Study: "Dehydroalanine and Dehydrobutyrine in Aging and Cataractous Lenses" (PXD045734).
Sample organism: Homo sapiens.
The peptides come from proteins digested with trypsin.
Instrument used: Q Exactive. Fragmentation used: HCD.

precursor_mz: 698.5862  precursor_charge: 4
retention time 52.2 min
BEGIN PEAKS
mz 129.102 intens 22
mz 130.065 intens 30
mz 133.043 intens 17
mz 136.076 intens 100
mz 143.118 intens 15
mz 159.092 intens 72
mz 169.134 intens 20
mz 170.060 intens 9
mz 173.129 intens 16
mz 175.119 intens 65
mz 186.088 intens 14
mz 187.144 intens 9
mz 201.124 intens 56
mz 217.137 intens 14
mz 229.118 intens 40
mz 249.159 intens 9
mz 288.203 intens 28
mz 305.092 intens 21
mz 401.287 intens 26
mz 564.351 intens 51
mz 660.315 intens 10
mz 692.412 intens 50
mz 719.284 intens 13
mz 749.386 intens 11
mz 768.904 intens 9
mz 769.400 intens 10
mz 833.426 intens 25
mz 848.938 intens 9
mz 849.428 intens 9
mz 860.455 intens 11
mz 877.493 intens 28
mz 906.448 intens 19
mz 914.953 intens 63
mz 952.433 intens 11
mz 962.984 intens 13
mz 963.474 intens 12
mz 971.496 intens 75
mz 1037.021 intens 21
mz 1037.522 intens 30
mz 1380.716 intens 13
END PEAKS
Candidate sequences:
1. VESGC[Carbamidomethyl]WMLYERPN[Deamidated]YQGQQYLLR [possible]
2. VESGC[Carbamidomethyl]WMLYERPNYQ[Deamidated]GQQYLLR [unlikely]
Source protein: Gamma-crystallin C (CRYGC, P07315)
Organism: Homo sapiens
Measured neutral mass: 2790.316 Da
Identified fragments (first sequence): imm C(cam) (133.043); imm Y (136.076); imm W (159.092); y(1)+ (175.119); int(QG) (186.088); a(2)+ (201.124); b(2)+ (229.118); y(2)+ (288.203); int(SGC[Carbamidomethyl]) (305.092); y(3)+ (401.287); y(4)+ (564.351); y(5)+ (692.412); b(6)+ (719.284); y(12)++ (768.904); y(12)++ iso1 (769.400); y(13)++ (833.426); y(7)-NH3+ (860.455); y(7)+ (877.493); y(14)-NH3++ (906.448); y(14)++ (914.953); y(15)-NH3++ (962.984); y(15)++ (971.496); y(16)++ (1037.021); y(16)++ iso1 (1037.522)